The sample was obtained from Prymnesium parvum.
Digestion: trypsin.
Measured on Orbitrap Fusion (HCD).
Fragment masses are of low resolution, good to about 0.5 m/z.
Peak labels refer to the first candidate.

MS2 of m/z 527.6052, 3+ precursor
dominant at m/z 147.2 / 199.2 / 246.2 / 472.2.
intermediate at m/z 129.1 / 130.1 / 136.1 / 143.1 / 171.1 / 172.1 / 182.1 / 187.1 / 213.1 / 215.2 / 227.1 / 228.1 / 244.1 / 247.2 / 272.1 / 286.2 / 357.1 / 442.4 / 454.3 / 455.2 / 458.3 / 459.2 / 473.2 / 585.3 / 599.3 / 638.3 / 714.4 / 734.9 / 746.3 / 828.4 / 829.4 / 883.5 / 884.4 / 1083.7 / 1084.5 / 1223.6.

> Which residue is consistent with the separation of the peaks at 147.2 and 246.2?
The observed gap, 99.0, agrees with the residue mass of valine (V), 99.1.

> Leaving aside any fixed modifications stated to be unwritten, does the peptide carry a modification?
Modified: yes (carbamidomethylation on C10).

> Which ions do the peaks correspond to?
  129.1 y1-H2O
  143.1 a2
  147.2 y1
  171.1 b2
  246.2 y2
  286.2 b3
  442.4 y7 2+
  458.3 y4
  585.3 b6
  599.3 y10 2+
  746.3 y6
  883.5 y7
  1083.7 y9

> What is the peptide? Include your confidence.
LGDVISIHQC(+57.02)PDVK (99%)